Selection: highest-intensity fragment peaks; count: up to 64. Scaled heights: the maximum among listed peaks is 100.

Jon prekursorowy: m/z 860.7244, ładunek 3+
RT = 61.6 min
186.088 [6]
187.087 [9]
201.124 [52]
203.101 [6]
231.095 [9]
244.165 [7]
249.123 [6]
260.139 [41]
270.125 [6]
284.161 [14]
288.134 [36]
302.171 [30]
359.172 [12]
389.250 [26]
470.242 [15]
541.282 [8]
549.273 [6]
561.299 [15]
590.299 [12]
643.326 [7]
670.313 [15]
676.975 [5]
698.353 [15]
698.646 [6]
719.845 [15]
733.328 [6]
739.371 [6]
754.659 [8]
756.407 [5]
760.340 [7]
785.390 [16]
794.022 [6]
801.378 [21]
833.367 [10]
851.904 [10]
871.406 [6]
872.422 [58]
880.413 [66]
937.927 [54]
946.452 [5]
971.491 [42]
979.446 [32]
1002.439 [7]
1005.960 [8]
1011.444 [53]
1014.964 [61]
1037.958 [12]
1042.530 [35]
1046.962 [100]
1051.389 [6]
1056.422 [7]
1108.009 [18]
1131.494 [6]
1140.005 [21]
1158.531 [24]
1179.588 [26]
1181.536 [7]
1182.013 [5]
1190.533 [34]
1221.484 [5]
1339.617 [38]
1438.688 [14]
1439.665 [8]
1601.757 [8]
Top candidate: TVTWAM[+15.9949]NGTYVC[+58.0055]HAVSSHGN[+0.9840]ITR [0.90]
Protein match: Intercellular adhesion molecule 1 (ICAM1, Q9ERF7) | Protein positions: 443-465 | Species: Cricetulus griseus
Explained peaks:
186.088 [6] n/a
187.087 [9] n/a
201.124 [52] b2
203.101 [6] n/a
231.095 [9] n/a
244.165 [7] n/a
249.123 [6] n/a
260.139 [41] int TW-CO
270.125 [6] int TW-H2O
284.161 [14] b3-H2O
288.134 [36] int TW
302.171 [30] b3
359.172 [12] int TWA
389.250 [26] y3
470.242 [15] b4-H2O
541.282 [8] b5-H2O
549.273 [6] n/a
561.299 [15] y5
590.299 [12] y11++
643.326 [7] n/a
670.313 [15] n/a
676.975 [5] n/a
698.353 [15] y6
698.646 [6] n/a
719.845 [15] n/a
733.328 [6] n/a
739.371 [6] n/a
754.659 [8] n/a
756.407 [5] n/a
760.340 [7] y20+++
785.390 [16] y7
794.022 [6] y21+++
801.378 [21] n/a
833.367 [10] n/a
851.904 [10] n/a
871.406 [6] n/a
872.422 [58] y8
880.413 [66] n/a
937.927 [54] y17++
946.452 [5] n/a
971.491 [42] y9
979.446 [32] y18-CH4SO++
1002.439 [7] y18-H2O++
1005.960 [8] n/a
1011.444 [53] y18++
1014.964 [61] y19-CH4SO++
1037.958 [12] y19-H2O++
1042.530 [35] y10
1046.962 [100] y19++
1051.389 [6] n/a
1056.422 [7] n/a
1108.009 [18] y20-CH4SO++
1131.494 [6] y20-NH3++
1140.005 [21] y20++
1158.531 [24] y21-CH4SO++
1179.588 [26] y11
1181.536 [7] n/a
1182.013 [5] y21-NH3++
1190.533 [34] y21++
1221.484 [5] n/a
1339.617 [38] n/a
1438.688 [14] n/a
1439.665 [8] y13
1601.757 [8] n/a

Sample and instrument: Species sampled: Cricetulus griseus. Recorded for this sample: strain: CHO cells; material: cells; extract: cell surface capture N-glycopeptides (biotin hydrazide, streptavidin, PNGaseF release). Digestion of the proteins employed trypsin. Spectra from Q Exactive HF-X.